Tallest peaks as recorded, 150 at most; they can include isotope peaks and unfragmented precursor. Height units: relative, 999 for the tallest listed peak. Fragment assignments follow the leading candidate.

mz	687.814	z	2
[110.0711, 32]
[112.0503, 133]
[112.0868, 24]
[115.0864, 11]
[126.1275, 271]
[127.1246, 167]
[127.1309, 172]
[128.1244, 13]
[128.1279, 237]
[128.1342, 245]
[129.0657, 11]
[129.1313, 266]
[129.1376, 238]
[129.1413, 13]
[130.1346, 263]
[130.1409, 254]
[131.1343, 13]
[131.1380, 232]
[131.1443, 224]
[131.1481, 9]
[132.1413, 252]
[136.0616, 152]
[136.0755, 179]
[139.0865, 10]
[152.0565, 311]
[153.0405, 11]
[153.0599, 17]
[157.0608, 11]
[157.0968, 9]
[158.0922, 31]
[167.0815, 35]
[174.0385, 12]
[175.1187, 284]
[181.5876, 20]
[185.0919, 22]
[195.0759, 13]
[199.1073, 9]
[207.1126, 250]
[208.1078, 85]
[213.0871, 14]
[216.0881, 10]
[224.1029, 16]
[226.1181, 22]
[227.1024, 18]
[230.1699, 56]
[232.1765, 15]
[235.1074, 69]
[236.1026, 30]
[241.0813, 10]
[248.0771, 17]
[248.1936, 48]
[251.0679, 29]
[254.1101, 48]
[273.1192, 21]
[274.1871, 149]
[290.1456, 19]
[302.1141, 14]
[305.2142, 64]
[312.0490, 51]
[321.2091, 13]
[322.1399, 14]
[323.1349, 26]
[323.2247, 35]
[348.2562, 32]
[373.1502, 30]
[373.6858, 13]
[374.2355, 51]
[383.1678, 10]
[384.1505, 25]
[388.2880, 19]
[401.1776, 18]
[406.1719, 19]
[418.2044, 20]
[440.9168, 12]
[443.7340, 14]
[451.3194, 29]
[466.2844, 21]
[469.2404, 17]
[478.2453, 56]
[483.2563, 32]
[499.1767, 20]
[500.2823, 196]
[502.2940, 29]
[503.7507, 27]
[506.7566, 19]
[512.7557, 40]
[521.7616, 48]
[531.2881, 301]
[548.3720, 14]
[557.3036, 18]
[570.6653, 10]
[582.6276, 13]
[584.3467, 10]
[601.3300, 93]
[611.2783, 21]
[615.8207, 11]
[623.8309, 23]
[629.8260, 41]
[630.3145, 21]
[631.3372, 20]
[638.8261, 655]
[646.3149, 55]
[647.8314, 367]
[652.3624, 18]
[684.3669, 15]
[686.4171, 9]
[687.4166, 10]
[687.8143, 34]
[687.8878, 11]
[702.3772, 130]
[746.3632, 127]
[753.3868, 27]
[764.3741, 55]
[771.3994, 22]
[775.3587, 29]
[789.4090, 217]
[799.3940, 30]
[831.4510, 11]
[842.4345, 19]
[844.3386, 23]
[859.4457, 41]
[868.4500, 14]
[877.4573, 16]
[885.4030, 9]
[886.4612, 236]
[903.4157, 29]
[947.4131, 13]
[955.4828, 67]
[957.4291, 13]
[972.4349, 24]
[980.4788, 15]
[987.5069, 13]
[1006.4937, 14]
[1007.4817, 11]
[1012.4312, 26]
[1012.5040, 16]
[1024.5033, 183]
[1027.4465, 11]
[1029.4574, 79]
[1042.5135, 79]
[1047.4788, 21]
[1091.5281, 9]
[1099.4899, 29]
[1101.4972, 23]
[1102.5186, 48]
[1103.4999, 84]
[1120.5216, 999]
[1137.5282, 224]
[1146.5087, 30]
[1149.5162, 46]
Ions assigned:
ion	m/z
y1 +R	175.12
y2 +D	290.15
y3 +Q	418.20
y4 +L	531.29
y5 +D	646.31
y6 +E	775.36
y7 +Q	903.42
b4	844.34
b5 +L	957.43
y1-NH3	158.09
y2-NH3	273.12
y3-NH3	401.18
y7-H2O	885.40
b2-H3PO4	502.29
b3-H3PO4	631.34
b4-H3PO4	746.36
b5-H3PO4	859.45
b6-H3PO4	987.51
precursor-H3PO4²⁺	638.83
precursor²⁺	687.81
imm R-NH3	112.09
intact tag	305.21
tag reporter	126.13
tag reporter	127.12
tag reporter	127.13
tag reporter	128.12
tag reporter	128.13
tag reporter	128.13
tag reporter	129.13
tag reporter	129.14
tag reporter	129.14
tag reporter	130.13
tag reporter	130.14
tag reporter	131.13
tag reporter	131.14
tag reporter	131.14
tag reporter	131.15
tag reporter	132.14
Best match: (+304.21)-S(+79.97)QEDLQDR (99%)
Modifications: a TMTpro tag on the N-terminus and phosphorylation on S1
Monoisotopic mass: 1373.6149 Da
Bonds covered: 7 of 7
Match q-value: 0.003

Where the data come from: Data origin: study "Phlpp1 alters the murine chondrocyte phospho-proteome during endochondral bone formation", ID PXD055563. This sample is of Mus musculus origin. Sample details: material: chondrocytes; extract: phosphopeptide enriched (Fe-NTA); fraction: 07. Protein digestion was performed with trypsin. The mass spectrometer used for acquisition was Orbitrap Fusion Lumos.